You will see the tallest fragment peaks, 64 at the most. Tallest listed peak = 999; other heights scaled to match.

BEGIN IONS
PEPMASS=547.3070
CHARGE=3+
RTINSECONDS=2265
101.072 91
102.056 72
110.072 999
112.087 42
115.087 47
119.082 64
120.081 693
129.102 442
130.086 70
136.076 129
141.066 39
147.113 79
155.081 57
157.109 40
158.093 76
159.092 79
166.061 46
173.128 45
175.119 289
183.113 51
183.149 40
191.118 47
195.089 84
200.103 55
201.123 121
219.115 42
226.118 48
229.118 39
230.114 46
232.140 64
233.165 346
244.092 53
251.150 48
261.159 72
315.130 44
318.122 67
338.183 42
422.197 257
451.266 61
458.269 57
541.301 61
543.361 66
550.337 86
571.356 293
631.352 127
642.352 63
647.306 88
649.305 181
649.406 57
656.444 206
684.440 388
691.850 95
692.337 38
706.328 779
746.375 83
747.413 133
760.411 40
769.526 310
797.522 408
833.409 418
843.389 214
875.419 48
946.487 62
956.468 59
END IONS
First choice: RLSTLILHGGGTVC[+57.0215]R, probability 99%
Modifications: carbamidomethylation on C14; Calculated monoisotopic mass: 1638.8988 Da; Error: +0.2 ppm; Explained intensity: 55%; Bonds covered: 8 of 14; Source protein: Telomeric repeat-binding factor 2-interacting protein 1 (TERF2IP, Q9NYB0); Protein's organism: Homo sapiens; Precursor neutral mass: 1638.899 Da
Peaks accounted for: immonium H at 110.072, y7 at 706.328, b7 at 797.522, b6 at 684.440, a7 at 769.526, b5 at 571.356, y1 at 175.119, y8^2+ at 422.197, y8 at 843.389, a6 at 656.444, y6 at 649.305, internal LS at 201.123, internal HG at 195.089, y1-17 at 158.093, y2-17 at 318.122, a5 at 543.361, y12^2+ at 642.352, parent-18^3+ at 541.301, y9 at 956.468, b4 at 458.269, internal LS-18 at 183.113, internal LH at 251.150, internal LS-28 at 173.128, immonium R-17 at 112.087, y1-18 at 157.109

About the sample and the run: The sample was obtained from Homo sapiens. Conditions of this sample: material: peripheral blood mononuclear cells; treatment: untreated control; extract: nuclear proteins; method: Q Exactive LC-MS/MS. Enzyme used for proteolysis: trypsin. MS/MS fragmentation: HCD.